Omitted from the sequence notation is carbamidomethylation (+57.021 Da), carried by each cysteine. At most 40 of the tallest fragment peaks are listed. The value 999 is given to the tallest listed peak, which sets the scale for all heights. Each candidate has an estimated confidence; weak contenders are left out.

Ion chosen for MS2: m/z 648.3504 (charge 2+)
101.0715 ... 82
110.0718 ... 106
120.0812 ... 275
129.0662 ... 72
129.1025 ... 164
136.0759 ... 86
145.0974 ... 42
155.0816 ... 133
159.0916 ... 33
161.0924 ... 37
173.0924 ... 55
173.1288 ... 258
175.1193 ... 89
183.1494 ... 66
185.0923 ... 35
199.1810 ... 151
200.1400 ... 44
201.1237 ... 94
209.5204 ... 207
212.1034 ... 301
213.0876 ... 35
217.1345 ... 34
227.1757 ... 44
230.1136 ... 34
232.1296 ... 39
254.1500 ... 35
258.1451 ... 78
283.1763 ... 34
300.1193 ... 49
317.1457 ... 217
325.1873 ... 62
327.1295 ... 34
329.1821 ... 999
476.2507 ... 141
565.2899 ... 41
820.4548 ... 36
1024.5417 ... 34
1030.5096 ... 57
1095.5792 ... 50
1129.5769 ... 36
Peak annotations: y_1 at 175.1193, y_8 at 820.4548, y_11 at 1095.5792, b_2 at 201.1237, b_3 at 258.1451, b_4 at 329.1821, b_5 at 476.2507, a_2 at 173.1288, int. GA-28 at 101.0715, int. GA at 129.0662, immonium F at 120.0812
Top candidate: TVGAFSTVASTVR
Estimated confidence: 90%
Mods: none | Formula: C56H94N16O19 | Theoretical neutral mass: 1294.6881 Da | Precursor error: -1.4 ppm | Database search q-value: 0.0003 | Neutral mass: 1294.686 Da

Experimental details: The analysed material came from Macrostomum lignano. The sample: strain: DV1. Digestion of the proteins employed trypsin. Recorded with HCD fragmentation (instrument: Q Exactive).